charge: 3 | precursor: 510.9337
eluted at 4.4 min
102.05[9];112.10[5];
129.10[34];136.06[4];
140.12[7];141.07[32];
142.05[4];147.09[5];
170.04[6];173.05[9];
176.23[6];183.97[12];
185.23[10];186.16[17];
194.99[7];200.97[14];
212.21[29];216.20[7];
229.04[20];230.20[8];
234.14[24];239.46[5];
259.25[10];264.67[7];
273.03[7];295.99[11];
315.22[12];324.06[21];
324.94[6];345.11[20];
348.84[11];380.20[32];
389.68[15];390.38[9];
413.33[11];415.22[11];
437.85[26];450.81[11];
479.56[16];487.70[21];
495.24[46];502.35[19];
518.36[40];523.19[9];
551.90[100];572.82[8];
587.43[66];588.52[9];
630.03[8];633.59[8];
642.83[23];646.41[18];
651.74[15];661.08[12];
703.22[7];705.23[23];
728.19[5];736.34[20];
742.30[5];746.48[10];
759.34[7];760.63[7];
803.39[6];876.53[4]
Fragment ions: 129.10 is y1-H2O; 147.09 is y1; 200.97 is a2; 216.20 is y3^2; 229.04 is b2; 380.20 is y6^2; 413.33 is y3-H2O; 437.85 is y7^2; 495.24 is y8^2; 518.36 is y4; 551.90 is y9^2; 587.43 is y10^2; 646.41 is y5; 651.74 is y11^2; 759.34 is y6
Peptide call: NNEALDDLKSQRK
Certainty: 99%
Mods: none; Molecular formula: C62H107N21O24; Share of listed intensity explained: 44%; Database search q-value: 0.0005; Measured neutral mass: 1529.779 Da; Order not fixed by the main ion series: Q11-R12

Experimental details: The data also support Vero E6 genome annotation and spectral libraries for DIA and PRM assays of viral proteins. The protease used was trypsin. The experiment used Orbitrap Fusion Lumos as its mass spectrometer. Low-resolution MS/MS; allow 0.5 m/z on fragment masses.